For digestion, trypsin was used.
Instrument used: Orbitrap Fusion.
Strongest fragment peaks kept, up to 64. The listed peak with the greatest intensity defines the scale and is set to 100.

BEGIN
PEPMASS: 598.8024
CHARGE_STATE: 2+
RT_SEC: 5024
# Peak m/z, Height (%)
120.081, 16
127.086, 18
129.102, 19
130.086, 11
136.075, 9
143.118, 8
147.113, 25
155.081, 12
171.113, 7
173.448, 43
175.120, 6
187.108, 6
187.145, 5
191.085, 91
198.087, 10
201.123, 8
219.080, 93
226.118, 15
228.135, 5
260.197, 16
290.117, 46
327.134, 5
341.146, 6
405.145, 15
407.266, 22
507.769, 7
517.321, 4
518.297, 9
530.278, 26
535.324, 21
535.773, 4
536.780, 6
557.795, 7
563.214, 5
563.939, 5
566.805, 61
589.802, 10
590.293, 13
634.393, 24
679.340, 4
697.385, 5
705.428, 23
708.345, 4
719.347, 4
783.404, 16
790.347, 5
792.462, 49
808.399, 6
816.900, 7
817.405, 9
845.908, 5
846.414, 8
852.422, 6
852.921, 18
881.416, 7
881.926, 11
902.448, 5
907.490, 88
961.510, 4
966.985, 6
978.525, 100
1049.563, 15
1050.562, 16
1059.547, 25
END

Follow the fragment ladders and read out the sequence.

In neutral form, the 2+ precursor at m/z 598.8024 has a mass of 1195.590 Da.

Stepping through the y ions from the C-terminus, beginning from water plus a proton (19.018):
y1 147.113: +128.095 = K
y2 260.197: +113.084 = L/I
y3 407.266: +147.069 = F
y4 535.324: +128.058 = Q
y5 634.393: +99.069 = V
y6 705.428: +71.035 = A
y7 792.462: +87.034 = S
y8 907.490: +115.028 = D
y9 978.525: +71.035 = A
y10 1049.563: +71.038 = A
Going from the last y ion to the whole peptide (MH+): 147.03 = M(+15.99)

b series, read from the N-terminus, beginning at a proton (1.007):
b2 219.080: +218.073 = a gap that may be A + M(+15.99), or M + S (this step gives no order)
b3 290.117: +71.037 = A
b4 405.145: +115.028 = D
b6 563.214: +158.069 = a gap that may be A + S, or G + T (this step gives no order)
b8 790.347: +227.133 = a gap that may be A + R, or L/I + N, or Q + V (this step gives no order)
The whole peptide (MH+ - H2O) lies 388.24 above the last b ion, matching residues not identified by this step

M(ox)AADSAVQFLK matches; calculated mass 1195.591 Da. These steps cannot tell L from I.

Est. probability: 99%
Peak identities: 120.081 is immonium F | 129.102 is y1-H2O | 130.086 is y1-NH3 | 143.118 is int. AV-CO | 147.113 is y1 | 155.081 is b2-CH4SO | 171.113 is int. AV | 191.085 is a2 | 219.080 is b2 | 226.118 is b3-CH4SO | 228.135 is int. VQ | 260.197 is y2 | 290.117 is b3 | 341.146 is b4-CH4SO | 405.145 is b4 | 407.266 is y3 | 518.297 is y4-NH3 | 535.324 is y4 | 563.214 is b6 | 566.805 is parent-CH4SO^2 | 589.802 is parent-H2O^2 | 590.293 is parent-NH3^2 | 634.393 is y5 | 705.428 is y6 | 790.347 is b8 | 792.462 is y7 | 907.490 is y8 | 978.525 is y9 | 1049.563 is y10 | 1050.562 is y10 isotope